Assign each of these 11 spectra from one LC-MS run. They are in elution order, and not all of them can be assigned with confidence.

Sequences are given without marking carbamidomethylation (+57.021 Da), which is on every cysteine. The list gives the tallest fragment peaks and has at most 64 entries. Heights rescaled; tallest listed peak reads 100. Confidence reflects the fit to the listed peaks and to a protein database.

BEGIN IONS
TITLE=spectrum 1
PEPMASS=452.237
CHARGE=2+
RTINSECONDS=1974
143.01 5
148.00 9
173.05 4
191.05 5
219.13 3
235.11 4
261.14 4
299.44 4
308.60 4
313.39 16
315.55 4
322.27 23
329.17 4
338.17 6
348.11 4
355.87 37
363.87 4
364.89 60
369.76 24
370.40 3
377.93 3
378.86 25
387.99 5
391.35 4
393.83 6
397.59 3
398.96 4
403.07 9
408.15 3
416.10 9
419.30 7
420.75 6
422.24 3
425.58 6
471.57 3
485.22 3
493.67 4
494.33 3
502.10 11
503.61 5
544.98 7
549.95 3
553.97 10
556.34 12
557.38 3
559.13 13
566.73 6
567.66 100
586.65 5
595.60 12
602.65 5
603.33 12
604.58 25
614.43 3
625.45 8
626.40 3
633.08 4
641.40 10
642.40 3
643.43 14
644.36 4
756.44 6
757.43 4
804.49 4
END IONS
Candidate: VYRHSIE (98%)
Assignments: 148.00 -> y1, 235.11 -> a2, 261.14 -> y2, 322.27 -> b5^2+, 378.86 -> b6^2+, 391.35 -> a3, 403.07 -> y6^2+, 419.30 -> b3, 485.22 -> y4, 556.34 -> b4, 557.38 -> b4 13C, 625.45 -> b5-H2O, 641.40 -> y5, 642.40 -> y5 13C, 643.43 -> b5, 644.36 -> b5 13C, 756.44 -> b6, 804.49 -> y6

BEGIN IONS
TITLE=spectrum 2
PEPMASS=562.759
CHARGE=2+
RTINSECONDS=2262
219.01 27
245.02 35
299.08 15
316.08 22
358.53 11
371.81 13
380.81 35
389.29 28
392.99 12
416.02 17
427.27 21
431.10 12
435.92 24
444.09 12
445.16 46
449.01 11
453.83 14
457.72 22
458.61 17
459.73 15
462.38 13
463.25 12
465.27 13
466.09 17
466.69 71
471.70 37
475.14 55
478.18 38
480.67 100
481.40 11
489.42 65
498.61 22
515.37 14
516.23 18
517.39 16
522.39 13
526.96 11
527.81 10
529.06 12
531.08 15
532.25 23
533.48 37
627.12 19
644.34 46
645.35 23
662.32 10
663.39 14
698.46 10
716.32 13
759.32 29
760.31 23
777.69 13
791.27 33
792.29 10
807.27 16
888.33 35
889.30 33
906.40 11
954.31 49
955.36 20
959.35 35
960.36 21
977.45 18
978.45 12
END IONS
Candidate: not identified

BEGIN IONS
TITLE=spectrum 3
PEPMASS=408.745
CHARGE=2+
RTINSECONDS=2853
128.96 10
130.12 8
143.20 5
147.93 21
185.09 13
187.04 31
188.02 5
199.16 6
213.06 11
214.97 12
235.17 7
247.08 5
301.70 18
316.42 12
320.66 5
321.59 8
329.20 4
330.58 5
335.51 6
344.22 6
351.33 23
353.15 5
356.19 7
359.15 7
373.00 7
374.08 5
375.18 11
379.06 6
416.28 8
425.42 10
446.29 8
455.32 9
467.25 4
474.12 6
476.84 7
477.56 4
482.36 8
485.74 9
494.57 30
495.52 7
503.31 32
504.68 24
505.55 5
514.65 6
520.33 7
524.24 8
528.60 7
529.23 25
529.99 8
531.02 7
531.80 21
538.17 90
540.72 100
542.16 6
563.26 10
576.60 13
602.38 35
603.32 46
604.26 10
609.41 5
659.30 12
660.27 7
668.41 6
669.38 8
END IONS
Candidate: DVVKKVE (80%) or none of these (20%)
Assignments: 147.93 -> y1, 187.04 -> a2, 214.97 -> b2, 247.08 -> y2, 301.70 -> y5^2+, 351.33 -> y6^2+, 375.18 -> y3, 503.31 -> y4, 602.38 -> y5, 669.38 -> b6

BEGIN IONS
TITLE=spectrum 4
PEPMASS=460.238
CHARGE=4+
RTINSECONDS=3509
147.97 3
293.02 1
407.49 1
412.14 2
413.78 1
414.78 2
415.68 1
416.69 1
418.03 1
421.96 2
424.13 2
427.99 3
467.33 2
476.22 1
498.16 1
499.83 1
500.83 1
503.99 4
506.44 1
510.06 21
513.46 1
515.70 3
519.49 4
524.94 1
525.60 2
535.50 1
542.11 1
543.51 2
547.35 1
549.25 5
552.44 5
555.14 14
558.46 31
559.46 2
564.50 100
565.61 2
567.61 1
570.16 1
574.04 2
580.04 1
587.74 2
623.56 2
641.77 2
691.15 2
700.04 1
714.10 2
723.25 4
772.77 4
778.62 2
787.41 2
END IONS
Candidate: none found

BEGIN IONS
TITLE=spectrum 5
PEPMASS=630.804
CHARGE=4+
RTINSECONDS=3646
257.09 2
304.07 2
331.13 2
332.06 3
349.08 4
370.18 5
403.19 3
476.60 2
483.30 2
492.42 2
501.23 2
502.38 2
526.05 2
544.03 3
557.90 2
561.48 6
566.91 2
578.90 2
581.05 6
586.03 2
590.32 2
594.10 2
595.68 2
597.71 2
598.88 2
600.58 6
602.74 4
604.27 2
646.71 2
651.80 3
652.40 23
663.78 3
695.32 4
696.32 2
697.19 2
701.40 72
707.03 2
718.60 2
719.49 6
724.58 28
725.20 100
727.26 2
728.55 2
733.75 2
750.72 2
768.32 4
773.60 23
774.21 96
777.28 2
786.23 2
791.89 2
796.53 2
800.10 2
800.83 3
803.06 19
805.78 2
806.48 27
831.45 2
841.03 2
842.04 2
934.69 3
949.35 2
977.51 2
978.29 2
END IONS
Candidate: NSFAFSGECKNRKYAEEVVRE (98%)
Assignments: 304.07 -> y2, 349.08 -> b3, 652.40 -> y16^3+, 701.40 -> y17^3+, 803.06 -> y20^3+, 831.45 -> y7

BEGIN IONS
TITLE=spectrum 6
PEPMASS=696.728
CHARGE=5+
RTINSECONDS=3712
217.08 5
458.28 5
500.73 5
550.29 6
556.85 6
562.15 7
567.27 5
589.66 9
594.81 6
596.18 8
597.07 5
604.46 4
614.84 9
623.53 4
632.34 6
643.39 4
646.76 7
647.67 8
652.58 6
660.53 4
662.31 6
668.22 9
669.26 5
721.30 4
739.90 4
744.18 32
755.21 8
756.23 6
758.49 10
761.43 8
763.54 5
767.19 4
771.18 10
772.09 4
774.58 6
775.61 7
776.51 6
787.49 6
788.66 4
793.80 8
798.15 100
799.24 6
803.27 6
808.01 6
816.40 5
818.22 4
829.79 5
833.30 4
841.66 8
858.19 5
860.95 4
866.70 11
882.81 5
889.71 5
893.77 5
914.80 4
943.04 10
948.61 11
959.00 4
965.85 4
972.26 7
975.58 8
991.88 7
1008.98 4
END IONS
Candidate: no reliable match

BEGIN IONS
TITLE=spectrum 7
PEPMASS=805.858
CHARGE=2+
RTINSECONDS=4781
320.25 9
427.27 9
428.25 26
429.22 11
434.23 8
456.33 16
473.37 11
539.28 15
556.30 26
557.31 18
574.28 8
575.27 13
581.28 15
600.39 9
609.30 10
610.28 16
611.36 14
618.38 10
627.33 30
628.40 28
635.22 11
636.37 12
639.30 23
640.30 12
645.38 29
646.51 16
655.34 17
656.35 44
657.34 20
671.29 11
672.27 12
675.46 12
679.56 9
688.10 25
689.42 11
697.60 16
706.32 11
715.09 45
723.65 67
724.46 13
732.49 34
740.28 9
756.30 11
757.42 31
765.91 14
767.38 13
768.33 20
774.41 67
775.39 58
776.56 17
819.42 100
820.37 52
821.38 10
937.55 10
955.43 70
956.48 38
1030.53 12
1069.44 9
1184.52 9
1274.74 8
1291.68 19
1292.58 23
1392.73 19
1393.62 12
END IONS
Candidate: no confident match

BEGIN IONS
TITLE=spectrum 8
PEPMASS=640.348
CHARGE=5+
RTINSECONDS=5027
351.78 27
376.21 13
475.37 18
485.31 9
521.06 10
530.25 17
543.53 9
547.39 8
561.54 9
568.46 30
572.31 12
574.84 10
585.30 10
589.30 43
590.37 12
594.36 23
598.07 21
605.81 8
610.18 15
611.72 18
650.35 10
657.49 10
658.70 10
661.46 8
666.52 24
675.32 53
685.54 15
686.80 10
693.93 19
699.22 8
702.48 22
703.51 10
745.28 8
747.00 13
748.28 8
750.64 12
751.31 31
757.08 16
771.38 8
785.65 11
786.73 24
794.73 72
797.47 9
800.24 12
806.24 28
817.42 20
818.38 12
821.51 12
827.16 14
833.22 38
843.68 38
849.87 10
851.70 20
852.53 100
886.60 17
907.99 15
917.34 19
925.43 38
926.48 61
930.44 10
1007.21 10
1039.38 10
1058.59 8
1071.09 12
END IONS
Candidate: not identified

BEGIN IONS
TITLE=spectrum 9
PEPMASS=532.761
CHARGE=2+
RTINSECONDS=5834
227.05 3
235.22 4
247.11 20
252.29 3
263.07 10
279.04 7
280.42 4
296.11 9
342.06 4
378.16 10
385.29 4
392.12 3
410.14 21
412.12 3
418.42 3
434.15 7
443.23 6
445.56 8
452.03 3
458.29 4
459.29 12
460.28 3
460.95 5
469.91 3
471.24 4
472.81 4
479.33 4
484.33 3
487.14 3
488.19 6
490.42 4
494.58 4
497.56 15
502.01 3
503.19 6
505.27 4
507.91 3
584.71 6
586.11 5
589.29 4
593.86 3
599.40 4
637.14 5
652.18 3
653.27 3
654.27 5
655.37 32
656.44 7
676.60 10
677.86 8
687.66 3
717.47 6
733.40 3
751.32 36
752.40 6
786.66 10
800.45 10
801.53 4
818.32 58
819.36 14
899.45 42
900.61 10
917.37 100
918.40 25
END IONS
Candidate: LSLPEDYVE (95%)
Assignments: 247.11 -> y2, 296.11 -> b3-H2O, 392.12 -> y3-H2O, 410.14 -> y3, 654.27 -> y5, 655.37 -> b6, 656.44 -> b6 13C, 751.32 -> y6, 752.40 -> y6 13C, 800.45 -> b7-H2O, 801.53 -> b7-H2O 13C, 818.32 -> b7, 819.36 -> b7 13C, 899.45 -> b8-H2O, 900.61 -> b8-H2O 13C, 917.37 -> b8, 918.40 -> b8 13C

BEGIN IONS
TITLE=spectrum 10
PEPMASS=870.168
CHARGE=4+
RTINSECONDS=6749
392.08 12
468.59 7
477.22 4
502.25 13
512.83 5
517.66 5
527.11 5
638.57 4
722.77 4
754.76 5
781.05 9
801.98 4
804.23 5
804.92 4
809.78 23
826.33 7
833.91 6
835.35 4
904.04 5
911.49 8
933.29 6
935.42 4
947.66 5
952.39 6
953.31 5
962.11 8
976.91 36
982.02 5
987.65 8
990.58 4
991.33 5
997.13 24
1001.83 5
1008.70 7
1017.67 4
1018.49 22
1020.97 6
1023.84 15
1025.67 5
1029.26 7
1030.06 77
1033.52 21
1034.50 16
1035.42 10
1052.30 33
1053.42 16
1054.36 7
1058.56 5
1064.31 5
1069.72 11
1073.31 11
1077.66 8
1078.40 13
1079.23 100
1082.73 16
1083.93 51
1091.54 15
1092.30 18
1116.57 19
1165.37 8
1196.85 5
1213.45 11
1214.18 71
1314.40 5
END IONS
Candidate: unassigned

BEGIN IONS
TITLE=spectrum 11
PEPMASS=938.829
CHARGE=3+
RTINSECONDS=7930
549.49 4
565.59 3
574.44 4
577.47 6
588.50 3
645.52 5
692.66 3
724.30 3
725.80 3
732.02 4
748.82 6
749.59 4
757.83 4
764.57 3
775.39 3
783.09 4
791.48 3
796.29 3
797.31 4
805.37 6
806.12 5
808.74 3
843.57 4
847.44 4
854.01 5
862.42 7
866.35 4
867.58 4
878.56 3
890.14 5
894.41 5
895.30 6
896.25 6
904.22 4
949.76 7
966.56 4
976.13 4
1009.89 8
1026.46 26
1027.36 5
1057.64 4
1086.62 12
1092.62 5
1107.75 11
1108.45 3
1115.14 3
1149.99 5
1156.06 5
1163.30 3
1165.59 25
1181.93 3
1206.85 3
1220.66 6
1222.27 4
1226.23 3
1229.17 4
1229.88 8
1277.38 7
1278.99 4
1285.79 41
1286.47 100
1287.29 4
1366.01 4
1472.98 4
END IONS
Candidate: (ac)-SADGLDYTNLLPIANVARIMKSALPE (90%)
Assignments: 775.39 -> y7, 1026.46 -> y19^2+ or y9-H2O, 1092.62 -> b10, 1107.75 -> y20^2+, 1165.59 -> y21^2+, 1229.17 -> b23^2+, 1285.79 -> b24^2+

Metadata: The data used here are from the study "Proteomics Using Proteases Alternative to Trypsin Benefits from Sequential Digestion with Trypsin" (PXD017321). The sample under study is from Schizosaccharomyces pombe OY26. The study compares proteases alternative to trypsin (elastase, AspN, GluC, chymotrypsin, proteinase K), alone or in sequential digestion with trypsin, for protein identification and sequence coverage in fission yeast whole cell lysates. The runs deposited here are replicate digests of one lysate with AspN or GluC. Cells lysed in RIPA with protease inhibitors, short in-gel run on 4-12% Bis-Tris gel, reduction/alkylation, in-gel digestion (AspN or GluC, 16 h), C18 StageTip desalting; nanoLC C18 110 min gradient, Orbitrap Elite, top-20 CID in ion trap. Sample details: strain: oy26; material: whole cell lysate; extract: in-gel digest with GluC. The peptides result from digestion with Glu-C. Tandem mass spectra were obtained on LTQ Orbitrap Elite by means of CID fragmentation. Expect fragment mass errors of up to 0.5 m/z.